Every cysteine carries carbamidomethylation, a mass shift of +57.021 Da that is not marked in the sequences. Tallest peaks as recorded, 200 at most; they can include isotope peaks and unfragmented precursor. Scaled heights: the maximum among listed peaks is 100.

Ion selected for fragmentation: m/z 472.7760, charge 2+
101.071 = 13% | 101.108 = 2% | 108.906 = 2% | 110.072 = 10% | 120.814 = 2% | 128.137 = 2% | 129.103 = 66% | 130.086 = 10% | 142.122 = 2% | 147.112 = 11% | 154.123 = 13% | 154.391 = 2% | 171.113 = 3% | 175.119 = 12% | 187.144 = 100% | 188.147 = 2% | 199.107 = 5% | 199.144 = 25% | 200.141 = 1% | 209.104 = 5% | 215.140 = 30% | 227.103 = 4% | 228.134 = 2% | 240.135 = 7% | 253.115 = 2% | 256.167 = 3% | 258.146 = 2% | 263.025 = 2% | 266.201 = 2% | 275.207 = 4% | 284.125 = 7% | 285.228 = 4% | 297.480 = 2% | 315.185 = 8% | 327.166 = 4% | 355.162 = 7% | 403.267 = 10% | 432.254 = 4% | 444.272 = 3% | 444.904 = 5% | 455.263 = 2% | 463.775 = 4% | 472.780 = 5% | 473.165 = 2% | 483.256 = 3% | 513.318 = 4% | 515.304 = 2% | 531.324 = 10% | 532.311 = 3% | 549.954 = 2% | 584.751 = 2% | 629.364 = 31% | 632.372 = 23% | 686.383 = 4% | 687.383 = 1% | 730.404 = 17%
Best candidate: TLTPEGAKK - near certain
Molecular formula: C41H73N11O14; Explained intensity: 64%; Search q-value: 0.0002; Protein match: Lipoprotein (HMPREF9195_01508, A0AA87NQS1); Residues: 112-120; Neutral mass: 943.537 Da
Identified fragments:
147.11 → y1
275.21 → y2
403.27 → y4
532.31 → y5
629.36 → y6
315.19 → y6(2+)
730.40 → y7
215.14 → b2
129.10 → y1-18
130.09 → y1-17
258.15 → y5-17(2+)
187.14 → a2
463.78 → prec-18(2+)
171.11 → int. TP-28
199.11 → int. TP
200.14 → int. AK
227.10 → int. PE
284.13 → int. PEG
355.16 → int. PEGA
483.26 → int. PEGAK
101.11 → Imm-K
188.15 → a2 iso1

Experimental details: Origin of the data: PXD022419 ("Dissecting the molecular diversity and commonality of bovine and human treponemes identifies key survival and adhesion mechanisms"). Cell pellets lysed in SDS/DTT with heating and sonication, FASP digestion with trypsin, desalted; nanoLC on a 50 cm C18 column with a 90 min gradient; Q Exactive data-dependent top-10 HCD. Recorded for this sample: material: cell pellet. Proteolytic enzyme: trypsin. Acquisition was done on Q Exactive.